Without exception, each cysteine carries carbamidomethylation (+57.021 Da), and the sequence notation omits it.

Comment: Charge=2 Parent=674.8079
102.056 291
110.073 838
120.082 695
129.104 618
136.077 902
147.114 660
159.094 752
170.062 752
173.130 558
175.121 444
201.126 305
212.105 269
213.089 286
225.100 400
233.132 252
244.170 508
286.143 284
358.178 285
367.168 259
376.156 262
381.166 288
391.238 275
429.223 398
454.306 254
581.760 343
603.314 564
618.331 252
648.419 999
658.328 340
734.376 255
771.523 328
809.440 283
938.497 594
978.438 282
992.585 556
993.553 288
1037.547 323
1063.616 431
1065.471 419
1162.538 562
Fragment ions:
102.056  E immonium
120.082  F immonium
129.104  y1-H2O
147.114  y1
159.094  W immonium
244.170  y2
391.238  y3
581.760  y10++
603.314  y5
978.438  y8
1065.471  y9
1162.538  y10
Match: WPSDEMPDFPK (prob. 0.99)
Modifications: none
Explained intensity: 34%
From protein: Rho GTPase-activating protein 1 (ARHGAP1, Q07960)
Taxon: Homo sapiens
Specificity: one end was not made by the enzyme

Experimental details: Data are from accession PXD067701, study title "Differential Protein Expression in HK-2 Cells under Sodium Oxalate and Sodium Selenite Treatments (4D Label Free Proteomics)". The analysed material came from Homo sapiens. Recorded for this sample: strain: HK-2; material: cells. Digestion of the proteins employed trypsin. Spectra were recorded on Q Exactive using HCD fragmentation.